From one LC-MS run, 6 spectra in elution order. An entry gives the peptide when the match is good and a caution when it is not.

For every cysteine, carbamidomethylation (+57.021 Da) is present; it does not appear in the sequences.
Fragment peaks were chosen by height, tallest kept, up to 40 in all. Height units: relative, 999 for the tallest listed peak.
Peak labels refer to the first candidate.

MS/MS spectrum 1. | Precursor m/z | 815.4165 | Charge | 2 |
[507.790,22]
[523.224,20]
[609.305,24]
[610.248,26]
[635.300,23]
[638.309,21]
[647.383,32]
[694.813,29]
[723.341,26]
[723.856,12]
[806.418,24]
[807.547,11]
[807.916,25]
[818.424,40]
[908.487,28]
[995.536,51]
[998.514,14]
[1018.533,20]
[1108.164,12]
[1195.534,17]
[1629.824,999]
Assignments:
647.38	y6
908.49	y8
995.54	y9
635.30	b5
806.42	precursor-18^2
1629.82	precursor
Assignment: DYDKISFNSTGKVR (tentative, 60%)
Neutral mass: 1628.818 Da

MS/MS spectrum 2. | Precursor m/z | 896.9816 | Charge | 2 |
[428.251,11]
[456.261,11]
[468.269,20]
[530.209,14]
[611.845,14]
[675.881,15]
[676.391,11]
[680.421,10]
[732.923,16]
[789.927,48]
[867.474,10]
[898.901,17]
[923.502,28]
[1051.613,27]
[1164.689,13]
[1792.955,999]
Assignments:
468.27	y4
680.42	y6
923.50	y8
1051.61	y9
1164.69	y10
675.88	y12^2
789.93	y14^2
1792.96	precursor
Assignment: VDDLEGLKENVIVGHR (good, 90%)
PTMs: none
Species: Flavobacterium johnsoniae
Neutral mass: 1791.949 Da

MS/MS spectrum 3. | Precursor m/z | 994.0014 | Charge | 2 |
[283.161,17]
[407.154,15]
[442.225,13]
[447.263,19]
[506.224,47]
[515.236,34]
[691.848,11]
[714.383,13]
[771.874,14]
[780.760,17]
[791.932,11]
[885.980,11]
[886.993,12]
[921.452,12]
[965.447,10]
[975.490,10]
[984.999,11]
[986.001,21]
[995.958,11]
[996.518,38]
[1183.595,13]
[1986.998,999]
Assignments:
691.85	y12^2
407.15	b3
506.22	b4
985.00	precursor-18^2
1987.00	precursor
Assignment: NEYVVLSAHYDHIGIEK (tentative, 60%)
Neutral mass: 1985.988 Da

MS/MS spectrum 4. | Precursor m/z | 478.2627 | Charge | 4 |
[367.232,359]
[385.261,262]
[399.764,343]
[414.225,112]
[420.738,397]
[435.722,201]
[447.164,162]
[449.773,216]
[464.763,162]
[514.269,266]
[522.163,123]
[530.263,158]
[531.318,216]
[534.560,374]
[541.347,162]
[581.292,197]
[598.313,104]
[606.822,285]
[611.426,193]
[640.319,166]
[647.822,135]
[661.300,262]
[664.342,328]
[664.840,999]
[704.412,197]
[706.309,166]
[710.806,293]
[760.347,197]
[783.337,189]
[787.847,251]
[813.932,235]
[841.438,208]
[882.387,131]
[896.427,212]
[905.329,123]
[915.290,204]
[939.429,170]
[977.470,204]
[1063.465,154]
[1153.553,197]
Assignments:
420.74	y6^2
606.82	y10^2
664.34	y11^2
813.93	y14^2
598.31	y10-17^2
Assignment: VIALSVDGLDSHKEWIK (good, 90%)
PTMs: none
Species: Flavobacterium johnsoniae
Neutral mass: 1909.022 Da

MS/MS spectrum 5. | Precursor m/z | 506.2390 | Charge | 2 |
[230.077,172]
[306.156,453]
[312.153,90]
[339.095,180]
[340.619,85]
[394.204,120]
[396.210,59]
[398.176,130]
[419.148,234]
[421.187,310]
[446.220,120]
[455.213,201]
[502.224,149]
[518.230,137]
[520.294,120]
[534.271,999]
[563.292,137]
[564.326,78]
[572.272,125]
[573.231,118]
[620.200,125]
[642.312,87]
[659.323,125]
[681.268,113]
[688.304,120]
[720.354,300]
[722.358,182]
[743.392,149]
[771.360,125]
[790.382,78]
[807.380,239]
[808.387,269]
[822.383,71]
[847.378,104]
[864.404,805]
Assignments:
306.16	y2
421.19	y3
534.27	y4
720.35	y5
807.38	y6
864.40	y7
847.38	y7-17
688.30	b6-18
Assignment: FGSWLDMR (firm, 99%)
PTMs: none
Species: Flavobacterium johnsoniae
Neutral mass: 1010.463 Da

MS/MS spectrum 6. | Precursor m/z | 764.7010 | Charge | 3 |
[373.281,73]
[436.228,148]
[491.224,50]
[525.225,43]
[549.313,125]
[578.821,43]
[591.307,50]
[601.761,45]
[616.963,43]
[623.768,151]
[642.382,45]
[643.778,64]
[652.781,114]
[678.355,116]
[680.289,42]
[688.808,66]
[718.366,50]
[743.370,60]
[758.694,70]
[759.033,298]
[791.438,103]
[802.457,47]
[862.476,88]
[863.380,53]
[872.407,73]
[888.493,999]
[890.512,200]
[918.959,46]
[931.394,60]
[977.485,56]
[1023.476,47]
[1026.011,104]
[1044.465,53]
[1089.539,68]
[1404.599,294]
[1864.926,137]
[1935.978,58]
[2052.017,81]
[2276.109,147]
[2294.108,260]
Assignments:
436.23	y4
549.31	y5
678.36	y6
791.44	y7
888.49	y8
931.39	b8
1044.47	b9
623.77	b11^2
1404.60	b13
863.38	b16-18^2
758.69	precursor-18^3
Assignment: YTSNHDVNLSDGTPLELFGGR (good, 90%)
PTMs: none
Species: Flavobacterium johnsoniae
Neutral mass: 2291.081 Da

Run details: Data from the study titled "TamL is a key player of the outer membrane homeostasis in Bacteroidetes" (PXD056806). The sample analysed here came from Flavobacterium johnsoniae. Conditions of this sample: medium: CYE medium. Digestion enzyme: trypsin. Note that the instrument was timsTOF Pro.